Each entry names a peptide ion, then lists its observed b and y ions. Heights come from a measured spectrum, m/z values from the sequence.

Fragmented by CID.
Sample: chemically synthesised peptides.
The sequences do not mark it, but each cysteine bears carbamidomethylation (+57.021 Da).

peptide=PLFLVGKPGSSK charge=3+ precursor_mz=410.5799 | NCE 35
147.113 Th, 2 y1
211.144 Th, 20 b2
234.145 Th, 3 y2
238.129 Th, 20 y5 2+
302.177 Th, 1 y6 2+
321.177 Th, 1 y3
330.687 Th, 7 y7 2+
358.213 Th, 13 b3
378.198 Th, 7 y4
380.222 Th, 21 y8 2+
426.771 Th, 1 b8 2+
436.764 Th, 22 y9 2+
471.297 Th, 21 b4
475.251 Th, 73 y5
510.298 Th, 100 y10 2+
542.313 Th, 7 b11 2+
566.840 Th, 42 y11 2+
570.365 Th, 17 b5
603.346 Th, 2 y6
627.386 Th, 8 b6
660.367 Th, 18 y7
755.481 Th, 2 b7
759.436 Th, 14 y8
872.520 Th, 2 y9

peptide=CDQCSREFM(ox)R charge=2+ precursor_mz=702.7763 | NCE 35
404.123 Th, 3 b3
421.203 Th, 2 y6 2+
469.223 Th, 6 y3
501.218 Th, 1 y7 2+
542.203 Th, 1 b8 2+
564.154 Th, 2 b4
565.247 Th, 100 y8 2+
598.265 Th, 4 y4
615.720 Th, 3 b9 2+
622.761 Th, 1 y9 2+
651.186 Th, 15 b5
807.287 Th, 4 b6
936.330 Th, 9 b7
1083.398 Th, 2 b8
1230.434 Th, 3 b9

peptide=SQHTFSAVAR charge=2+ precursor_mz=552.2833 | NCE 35
175.119 Th, 1 y1
216.098 Th, 5 b2
246.156 Th, 2 y2
345.224 Th, 2 y3
353.157 Th, 9 b3
416.262 Th, 4 y4
444.738 Th, 100 y8 2+
454.204 Th, 8 b4
503.294 Th, 11 y5
508.767 Th, 2 y9 2+
601.273 Th, 3 b5
650.362 Th, 24 y6
688.305 Th, 2 b6
751.410 Th, 36 y7
759.342 Th, 1 b7
858.410 Th, 2 b8
888.469 Th, 24 y8
929.448 Th, 2 b9

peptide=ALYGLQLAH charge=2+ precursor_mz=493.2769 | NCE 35
156.077 Th, 2 y1
185.128 Th, 11 b2
227.114 Th, 3 y2
340.198 Th, 7 y3
348.192 Th, 8 b3
401.216 Th, 100 y7 2+
405.213 Th, 6 b4
457.758 Th, 3 y8 2+
468.257 Th, 15 y4
518.297 Th, 10 b5
581.341 Th, 10 y5
638.362 Th, 32 y6
646.356 Th, 5 b6
759.440 Th, 4 b7
801.425 Th, 60 y7
830.477 Th, 3 b8

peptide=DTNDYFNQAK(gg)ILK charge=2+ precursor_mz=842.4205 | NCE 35
260.197 Th, 7 y2
331.125 Th, 4 b3
373.281 Th, 26 y3
446.152 Th, 19 b4
538.317 Th, 2 y8 2+
609.215 Th, 17 b5
615.419 Th, 30 y4
619.848 Th, 11 y9 2+
656.284 Th, 3 b10 2+
677.362 Th, 8 y10 2+
686.456 Th, 38 y5
712.826 Th, 4 b11 2+
734.383 Th, 30 y11 2+
756.284 Th, 16 b6
769.368 Th, 3 b12 2+
784.907 Th, 61 y12 2+
814.515 Th, 31 y6
870.326 Th, 5 b7
928.557 Th, 91 y7
998.385 Th, 10 b8
1069.422 Th, 11 b9
1075.626 Th, 100 y8
1238.689 Th, 35 y9
1311.560 Th, 15 b10
1353.716 Th, 12 y10
1424.644 Th, 12 b11
1467.759 Th, 2 y11
1537.728 Th, 16 b12

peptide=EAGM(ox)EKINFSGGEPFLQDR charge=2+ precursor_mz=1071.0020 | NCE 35
418.204 Th, 4 y3
531.289 Th, 6 y4
662.281 Th, 2 b6
775.410 Th, 100 y6
804.412 Th, 14 y14 2+
868.934 Th, 6 y15 2+
889.408 Th, 6 b8
904.452 Th, 6 y7
942.451 Th, 6 y16 2+
961.474 Th, 14 y8
970.962 Th, 24 y17 2+
1006.481 Th, 29 y18 2+
1018.495 Th, 39 y9
1036.477 Th, 10 b9
1105.527 Th, 47 y10
1123.509 Th, 4 b10
1180.530 Th, 2 b11
1237.552 Th, 4 b12
1252.596 Th, 29 y11
1366.639 Th, 96 y12
1479.723 Th, 37 y13
1607.818 Th, 8 y14
1723.800 Th, 4 b16
1736.860 Th, 4 y15
1851.858 Th, 2 b17
1966.885 Th, 12 b18